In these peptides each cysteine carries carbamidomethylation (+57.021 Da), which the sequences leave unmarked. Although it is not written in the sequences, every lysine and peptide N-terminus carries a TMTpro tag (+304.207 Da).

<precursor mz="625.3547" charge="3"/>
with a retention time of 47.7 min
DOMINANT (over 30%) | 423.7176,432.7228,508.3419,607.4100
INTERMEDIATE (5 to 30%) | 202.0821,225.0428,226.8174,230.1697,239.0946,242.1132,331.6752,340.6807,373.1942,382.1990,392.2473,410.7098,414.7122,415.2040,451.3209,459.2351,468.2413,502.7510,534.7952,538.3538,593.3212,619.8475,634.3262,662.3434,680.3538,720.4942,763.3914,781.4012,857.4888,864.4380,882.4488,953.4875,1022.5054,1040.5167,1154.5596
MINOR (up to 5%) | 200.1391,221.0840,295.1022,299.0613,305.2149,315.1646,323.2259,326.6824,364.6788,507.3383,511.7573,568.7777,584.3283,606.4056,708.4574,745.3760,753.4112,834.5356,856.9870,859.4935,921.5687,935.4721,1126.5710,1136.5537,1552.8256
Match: SSNSTTASNIVGK (high)
Mods: only the fixed ones
Formula: C66[13C]14H138N18[15N]4O28
Bond coverage: 11 of 12
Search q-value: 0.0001
Protein match: YkuD domain-containing protein (Bd1176, Q6MNR2)
Protein positions: 68-80
Species: Bdellovibrio bacteriovorus
Residues whose order the peaks leave open: S2-N3
Peak annotations: 202.0821 internal SN, 305.2149 cleaved tag, 315.1646 internal SNI, 392.2473 b1, 451.3209 y1, 508.3419 y2, 593.3212 b3, 607.4100 y3, 662.3434 b4-H2O, 680.3538 b4, 720.4942 y4, 753.4112 a5, 763.3914 b5-H2O, 781.4012 b5, 834.5356 y5, 864.4380 b6-H2O, 882.4488 b6, 921.5687 y6, 935.4721 b7-H2O, 953.4875 b7, 1022.5054 b8-H2O, 1040.5167 b8, 1126.5710 a9, 1136.5537 b9-H2O, 1154.5596 b9

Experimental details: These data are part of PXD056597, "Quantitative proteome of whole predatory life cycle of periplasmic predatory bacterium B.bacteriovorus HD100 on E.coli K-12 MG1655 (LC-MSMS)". Derived from Bdellovibrio bacteriovorus HD100. Sample conditions: strain: HD100 and K-12 MG1655; material: cell pellet; genotype: wild type; medium: Ca/HEPES buffer. The protein sample was treated with trypsin for digestion. Acquired on Orbitrap Fusion Lumos.